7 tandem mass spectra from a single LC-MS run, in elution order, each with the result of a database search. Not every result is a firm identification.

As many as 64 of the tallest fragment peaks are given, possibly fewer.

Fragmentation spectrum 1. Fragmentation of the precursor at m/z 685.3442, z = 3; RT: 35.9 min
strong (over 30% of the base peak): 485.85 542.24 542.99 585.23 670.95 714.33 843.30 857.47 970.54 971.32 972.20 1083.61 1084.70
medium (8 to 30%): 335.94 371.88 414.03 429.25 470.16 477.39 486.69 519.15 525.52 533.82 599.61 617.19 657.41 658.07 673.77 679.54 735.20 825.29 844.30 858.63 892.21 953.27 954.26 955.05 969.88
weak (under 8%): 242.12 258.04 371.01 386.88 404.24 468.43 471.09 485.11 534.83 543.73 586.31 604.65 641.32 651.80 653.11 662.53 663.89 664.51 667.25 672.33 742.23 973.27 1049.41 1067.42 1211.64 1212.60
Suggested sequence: [+229.1629]-AIEQADLLQEEDES[-18.0106]PR (confidence 45%) or [+229.1629]-AIEQADLLQEEDE[-18.0106]SPR (confidence 25%) or [+229.1629]-AIEQADLLQEED[-18.0106]ESPR (confidence 10%)
Positional isomers that this scan does not fully resolve.
From protein: AP-1 complex subunit sigma-1A (AP1S1, P61966); Precursor neutral mass: 2053.011 Da
Marked peaks (best match):
371.88 → b5^2+
414.03 → b2
429.25 → b6^2+
470.16 → y4
477.39 → y8-18^2+
485.85 → b7^2+ or y8^2+
542.24 → b8^2+
585.23 → y5
586.31 → y5 13C
599.61 → y10^2+
670.95 → b10^2+
679.54 → precursor-18^3+
714.33 → y6
735.20 → b11^2+
742.23 → b5
825.29 → y7-18
843.30 → y7
844.30 → y7 13C
857.47 → b6 or b13^2+
892.21 → b14^2+
954.26 → y8-17
970.54 → b7
971.32 → y8
972.20 → y8 13C
1067.42 → y9-17
1083.61 → b8
1084.70 → y9
1211.64 → b9
1212.60 → b9 13C

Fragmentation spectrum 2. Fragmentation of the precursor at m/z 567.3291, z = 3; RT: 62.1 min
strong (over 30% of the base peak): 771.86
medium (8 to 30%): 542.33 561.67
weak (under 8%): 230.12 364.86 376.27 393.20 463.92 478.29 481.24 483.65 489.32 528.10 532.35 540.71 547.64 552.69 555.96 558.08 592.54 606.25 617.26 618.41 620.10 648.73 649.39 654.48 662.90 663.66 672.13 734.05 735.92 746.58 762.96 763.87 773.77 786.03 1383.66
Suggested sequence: [+229.1629]-YLNNVVEQLK[+229.1629] with a sodium ion in place of a proton (+21.982 Da) (unlocalised) (confidence 90%)
From protein: Mitotic spindle assembly checkpoint protein MAD2A (MAD2L1, Q13257); Precursor neutral mass: 1698.965 Da
Marked peaks:
376.27 → y1
489.32 → y2
542.33 → b7^2+
561.67 → precursor-18^3+
606.25 → b8^2+
617.26 → y3
618.41 → y3 13C
662.90 → b9^2+

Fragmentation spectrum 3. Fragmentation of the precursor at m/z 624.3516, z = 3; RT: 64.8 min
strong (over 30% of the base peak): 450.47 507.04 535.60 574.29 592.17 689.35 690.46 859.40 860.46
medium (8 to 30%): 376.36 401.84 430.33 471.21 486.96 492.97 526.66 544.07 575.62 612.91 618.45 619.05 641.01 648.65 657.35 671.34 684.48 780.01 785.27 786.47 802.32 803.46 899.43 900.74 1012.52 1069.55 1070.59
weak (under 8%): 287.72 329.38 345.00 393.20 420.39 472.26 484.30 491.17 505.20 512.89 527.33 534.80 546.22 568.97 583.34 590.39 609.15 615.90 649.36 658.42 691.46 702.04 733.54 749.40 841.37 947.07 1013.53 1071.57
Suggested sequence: [+229.1629]-QIWQNLGLDDT[-18.0106]K[+229.1629] (confidence 55%) or [+229.1629]-QIWQNLGLDD[-18.0106]TK[+229.1629] (confidence 30%)
Positional isomers that this scan does not fully resolve.
From protein: Alanine--tRNA ligase, cytoplasmic (AARS1, P49588); Precursor neutral mass: 1870.033 Da
Marked peaks (best match):
287.72 → y3^2+
376.36 → y1
401.84 → y5^2+
430.33 → y6^2+
471.21 → b2
472.26 → b2 13C
486.96 → y7^2+
507.04 → b6^2+
535.60 → b7^2+
544.07 → y8^2+
574.29 → y3
592.17 → b8^2+
618.45 → precursor-18^3+
649.36 → b9^2+
657.35 → b3
671.34 → y4-18
689.35 → y4
690.46 → y4 13C
802.32 → y5
841.37 → y6-18
859.40 → y6
899.43 → b5
1012.52 → b6
1013.53 → b6 13C
1069.55 → b7

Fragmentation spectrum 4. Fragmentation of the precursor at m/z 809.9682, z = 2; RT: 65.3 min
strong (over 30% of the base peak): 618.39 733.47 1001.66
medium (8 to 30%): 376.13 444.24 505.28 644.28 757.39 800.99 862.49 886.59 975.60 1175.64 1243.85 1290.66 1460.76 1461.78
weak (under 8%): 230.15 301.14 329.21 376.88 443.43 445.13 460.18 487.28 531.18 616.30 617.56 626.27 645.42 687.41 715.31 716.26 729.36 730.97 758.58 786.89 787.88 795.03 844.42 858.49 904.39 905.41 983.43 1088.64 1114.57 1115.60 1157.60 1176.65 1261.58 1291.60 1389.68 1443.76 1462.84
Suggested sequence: [+229.1629]-VDSLLEN[+0.9840]LEK[+229.1629] (confidence 99%)
Modified residues: a TMT 6/10/11-plex tag on the N-terminus, deamidation on N7 and a TMT 6/10/11-plex tag on K10; Precursor neutral mass: 1617.922 Da
Marked peaks:
301.14 → a1
329.21 → b1
376.13 → y1
444.24 → b2
445.13 → b2 13C
505.28 → y2
531.18 → b3
616.30 → a4
618.39 → y3
644.28 → b4
645.42 → b4 13C
733.47 → y4
757.39 → b5
758.58 → b5 13C
800.99 → precursor-18^2+
844.42 → y5-18
862.49 → y5
886.59 → b6
975.60 → y6
1001.66 → b7
1088.64 → y7
1114.57 → b8
1115.60 → b8 13C
1157.60 → y8-18
1175.64 → y8
1176.65 → y8 13C
1290.66 → y9
1291.60 → y9 13C

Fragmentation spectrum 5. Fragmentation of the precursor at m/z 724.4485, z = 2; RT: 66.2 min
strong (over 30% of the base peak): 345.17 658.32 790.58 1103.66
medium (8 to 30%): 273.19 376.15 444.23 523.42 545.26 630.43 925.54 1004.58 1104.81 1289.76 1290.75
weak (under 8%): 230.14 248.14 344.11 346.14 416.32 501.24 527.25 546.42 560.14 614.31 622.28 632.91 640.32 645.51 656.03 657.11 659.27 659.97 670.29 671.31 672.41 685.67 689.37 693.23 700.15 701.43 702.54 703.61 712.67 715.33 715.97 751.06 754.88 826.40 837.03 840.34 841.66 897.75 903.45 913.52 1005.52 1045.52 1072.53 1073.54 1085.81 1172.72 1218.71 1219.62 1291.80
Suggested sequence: [+229.1629]-N[+0.9840]VTLPAVFK[+229.1629] (confidence 98%)
Modified residues: a TMT 6/10/11-plex tag on the N-terminus, deamidation on N1 and a TMT 6/10/11-plex tag on K9; From protein: Large ribosomal subunit protein uL4 (RPL4, P36578); Precursor neutral mass: 1446.882 Da
Marked peaks:
345.17 → b1
376.15 → y1
416.32 → a2
444.23 → b2
523.42 → y2
527.25 → b3-18
545.26 → b3
546.42 → b3 13C
622.28 → y3
630.43 → a4
640.32 → b4-18
658.32 → b4
659.27 → b4 13C
790.58 → y5
826.40 → b6
903.45 → y6
925.54 → b7
1004.58 → y7
1005.52 → y7 13C
1072.53 → b8
1073.54 → b8 13C
1103.66 → y8
1104.81 → y8 13C

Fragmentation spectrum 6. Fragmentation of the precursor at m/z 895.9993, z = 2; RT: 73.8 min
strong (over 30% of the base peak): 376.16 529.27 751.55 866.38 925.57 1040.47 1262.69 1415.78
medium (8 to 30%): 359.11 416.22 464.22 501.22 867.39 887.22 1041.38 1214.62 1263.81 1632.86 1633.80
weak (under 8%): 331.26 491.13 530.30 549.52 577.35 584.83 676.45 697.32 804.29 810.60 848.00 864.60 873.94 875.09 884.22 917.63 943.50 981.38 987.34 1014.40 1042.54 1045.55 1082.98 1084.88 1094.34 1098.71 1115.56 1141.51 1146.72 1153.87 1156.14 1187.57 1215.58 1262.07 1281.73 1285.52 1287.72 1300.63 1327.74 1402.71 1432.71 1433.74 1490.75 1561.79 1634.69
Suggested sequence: [+229.1629]-EGIPALDN[+0.9840]FLDK[+229.1629] (confidence 99%)
Modified residues: a TMT 6/10/11-plex tag on the N-terminus, deamidation on N8 and a TMT 6/10/11-plex tag on K12; From protein: Elongation factor 2 (EEF2, P13639); Precursor neutral mass: 1789.984 Da
Marked peaks:
331.26 → a1
359.11 → b1
376.16 → y1
416.22 → b2
501.22 → a3
529.27 → b3
530.30 → b3 13C
697.32 → b5
751.55 → y4
810.60 → b6
866.38 → y5
867.39 → y5 13C
887.22 → precursor-18^2+
925.57 → b7
981.38 → y6
1040.47 → b8
1041.38 → b8 13C
1187.57 → b9
1262.69 → y9
1263.81 → y9 13C
1300.63 → b10
1415.78 → b11
1432.71 → y11
1433.74 → y11 13C

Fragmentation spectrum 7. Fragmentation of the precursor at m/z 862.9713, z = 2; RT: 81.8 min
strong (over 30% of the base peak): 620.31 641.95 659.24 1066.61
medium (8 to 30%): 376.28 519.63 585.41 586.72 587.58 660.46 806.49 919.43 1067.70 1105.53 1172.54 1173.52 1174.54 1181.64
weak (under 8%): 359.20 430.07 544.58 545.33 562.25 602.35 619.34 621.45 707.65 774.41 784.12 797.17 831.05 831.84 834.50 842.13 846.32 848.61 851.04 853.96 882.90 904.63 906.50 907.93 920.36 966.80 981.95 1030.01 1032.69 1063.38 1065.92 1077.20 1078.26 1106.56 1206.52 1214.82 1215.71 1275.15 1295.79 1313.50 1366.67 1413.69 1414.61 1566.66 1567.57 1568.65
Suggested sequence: [+229.1629]-EANN[+0.9840]FLWPFK[+229.1629] (confidence 98%)
Modified residues: a TMT 6/10/11-plex tag on the N-terminus, deamidation on N4 and a TMT 6/10/11-plex tag on K10; From protein: Large ribosomal subunit protein uL30 (RPL7, P18124); Precursor neutral mass: 1723.928 Da
Marked peaks:
376.28 → y1
602.35 → y3-18
620.31 → y3
621.45 → y3 13C
659.24 → b4
806.49 → y4
853.96 → precursor-18^2+
919.43 → b6
920.36 → b6 13C
1066.61 → y6
1067.70 → y6 13C
1105.53 → b7
1106.56 → b7 13C
1181.64 → y7
1295.79 → y8
1366.67 → y9

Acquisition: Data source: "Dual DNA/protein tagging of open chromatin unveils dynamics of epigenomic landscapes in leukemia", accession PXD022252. Species sampled: Homo sapiens. Conditions of this sample: material: nuclear lysate; extract: streptavidin enrichment of biotin-tagged chromatin proteins. Proteins were cut into peptides with trypsin. Run on LTQ Orbitrap, fragmented with CID. Fragment tolerance: 0.5 m/z.